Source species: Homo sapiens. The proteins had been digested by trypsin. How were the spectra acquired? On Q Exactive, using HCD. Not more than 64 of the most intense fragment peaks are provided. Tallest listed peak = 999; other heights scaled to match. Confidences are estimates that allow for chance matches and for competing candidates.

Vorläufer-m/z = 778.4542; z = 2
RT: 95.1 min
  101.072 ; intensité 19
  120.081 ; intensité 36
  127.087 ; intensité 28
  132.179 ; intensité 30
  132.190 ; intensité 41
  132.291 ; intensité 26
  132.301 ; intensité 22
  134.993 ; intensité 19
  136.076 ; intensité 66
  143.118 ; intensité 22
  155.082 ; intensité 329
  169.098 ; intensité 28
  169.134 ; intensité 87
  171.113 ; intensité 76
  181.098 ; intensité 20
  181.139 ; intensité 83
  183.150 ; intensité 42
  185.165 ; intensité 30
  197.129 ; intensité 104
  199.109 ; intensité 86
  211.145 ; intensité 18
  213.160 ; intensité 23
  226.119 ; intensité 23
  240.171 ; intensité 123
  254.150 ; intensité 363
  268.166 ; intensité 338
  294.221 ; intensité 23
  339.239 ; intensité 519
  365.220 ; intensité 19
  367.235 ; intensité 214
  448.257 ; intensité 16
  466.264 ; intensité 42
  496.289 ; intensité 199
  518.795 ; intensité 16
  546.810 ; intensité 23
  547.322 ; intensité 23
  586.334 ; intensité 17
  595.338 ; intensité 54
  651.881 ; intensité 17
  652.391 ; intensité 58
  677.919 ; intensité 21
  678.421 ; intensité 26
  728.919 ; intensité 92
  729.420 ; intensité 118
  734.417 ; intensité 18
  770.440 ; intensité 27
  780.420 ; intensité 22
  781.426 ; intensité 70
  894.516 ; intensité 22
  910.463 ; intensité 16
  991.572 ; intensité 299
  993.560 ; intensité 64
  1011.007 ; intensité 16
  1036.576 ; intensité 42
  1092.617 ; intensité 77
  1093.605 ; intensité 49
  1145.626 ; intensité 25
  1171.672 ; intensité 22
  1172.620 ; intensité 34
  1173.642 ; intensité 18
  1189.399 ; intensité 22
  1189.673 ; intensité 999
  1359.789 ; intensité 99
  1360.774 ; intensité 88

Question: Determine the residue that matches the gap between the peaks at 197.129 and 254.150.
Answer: gap=57.021; residue=glycine (G); residue mass=57.021

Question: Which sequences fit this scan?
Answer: {"VPGLPTPIENMILR[Label:13C(6)]": 0.99}

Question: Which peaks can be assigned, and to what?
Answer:
y10 1189.673
a4 339.239
b3 254.150
internal PGL 268.166
internal PG 155.082
y8 991.572
b4 367.235
y8^2 496.289
y13^2+i 729.420
b2 197.129
y12 1359.789
y13^2 728.919
a2 169.134
internal PT 199.109
y1 181.139
y9 1092.617
internal GL 171.113
y6 781.426
y5 652.391
y10^2 595.338
internal LP-CO 183.150
internal PGLPT 466.264
internal PG-CO 127.087
y9^2 546.810
y2 294.221
b6-H2O 547.322
internal GL-CO 143.118
y7 894.516
y10-H2O 1171.672
internal PT-H2O 181.098
internal PGLP 365.220
internal LP 211.145
y10-H2O^2 586.334
y11^2 651.881

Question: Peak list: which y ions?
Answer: y1, y2, y5, y6, y7, y8, y9, y10, y11, y12 and y13.

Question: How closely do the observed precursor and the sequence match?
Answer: Calculated m/z 778.4522 implies an error of +2.5 ppm.